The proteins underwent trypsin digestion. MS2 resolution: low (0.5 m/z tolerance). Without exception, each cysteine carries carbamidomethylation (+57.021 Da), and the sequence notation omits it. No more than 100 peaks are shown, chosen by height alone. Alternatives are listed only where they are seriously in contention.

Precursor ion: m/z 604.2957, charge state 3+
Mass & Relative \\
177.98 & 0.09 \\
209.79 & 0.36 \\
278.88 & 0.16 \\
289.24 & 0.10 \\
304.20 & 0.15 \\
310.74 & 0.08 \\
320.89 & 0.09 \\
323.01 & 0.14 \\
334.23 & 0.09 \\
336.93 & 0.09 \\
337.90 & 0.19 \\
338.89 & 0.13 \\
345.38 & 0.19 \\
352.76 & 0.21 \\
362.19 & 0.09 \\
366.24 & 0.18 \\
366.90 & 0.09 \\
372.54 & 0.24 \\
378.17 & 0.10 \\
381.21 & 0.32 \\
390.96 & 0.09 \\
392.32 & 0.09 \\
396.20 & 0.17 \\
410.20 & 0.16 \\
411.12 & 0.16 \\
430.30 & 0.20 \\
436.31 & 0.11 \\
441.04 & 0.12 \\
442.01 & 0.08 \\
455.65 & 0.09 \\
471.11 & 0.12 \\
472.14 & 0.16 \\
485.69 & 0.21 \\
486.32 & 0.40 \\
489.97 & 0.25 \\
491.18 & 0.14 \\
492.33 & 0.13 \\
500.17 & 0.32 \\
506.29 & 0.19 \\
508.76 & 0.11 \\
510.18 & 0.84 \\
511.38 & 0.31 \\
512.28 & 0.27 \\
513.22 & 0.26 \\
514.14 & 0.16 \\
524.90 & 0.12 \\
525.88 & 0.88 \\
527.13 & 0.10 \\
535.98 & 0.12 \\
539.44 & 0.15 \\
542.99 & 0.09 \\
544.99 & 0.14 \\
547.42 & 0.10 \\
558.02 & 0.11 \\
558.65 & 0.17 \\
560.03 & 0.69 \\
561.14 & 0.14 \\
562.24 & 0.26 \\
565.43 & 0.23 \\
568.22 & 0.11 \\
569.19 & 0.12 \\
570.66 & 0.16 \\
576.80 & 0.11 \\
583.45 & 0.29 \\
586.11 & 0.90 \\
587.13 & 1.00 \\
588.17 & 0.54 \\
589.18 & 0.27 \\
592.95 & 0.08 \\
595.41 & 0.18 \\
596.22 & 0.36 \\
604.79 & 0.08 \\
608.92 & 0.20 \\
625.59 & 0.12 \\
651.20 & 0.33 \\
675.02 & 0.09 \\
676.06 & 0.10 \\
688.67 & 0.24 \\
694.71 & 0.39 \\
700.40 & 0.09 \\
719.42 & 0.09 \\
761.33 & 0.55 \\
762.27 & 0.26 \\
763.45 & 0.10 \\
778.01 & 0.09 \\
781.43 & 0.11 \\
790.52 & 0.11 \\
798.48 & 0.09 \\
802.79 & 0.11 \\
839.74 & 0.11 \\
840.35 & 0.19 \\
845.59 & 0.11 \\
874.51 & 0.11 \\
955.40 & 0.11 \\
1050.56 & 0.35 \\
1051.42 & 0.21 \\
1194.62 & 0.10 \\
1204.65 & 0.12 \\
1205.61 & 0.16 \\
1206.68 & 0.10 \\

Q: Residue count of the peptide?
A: Length: 16 residues.

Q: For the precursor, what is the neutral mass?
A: Taking the proton mass 1.00728 off the m/z and then multiplying by 3 gives 1809.865 Da.

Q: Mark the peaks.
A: 1204.65 y11; 651.20 y12++; 840.35 y15++; 304.20 b5++; 489.97 b9++; 510.18 b4 or y9++

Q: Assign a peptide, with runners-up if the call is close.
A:
  MLQHPGQVSASEEELR - 0.90

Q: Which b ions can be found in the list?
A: b5 and b9.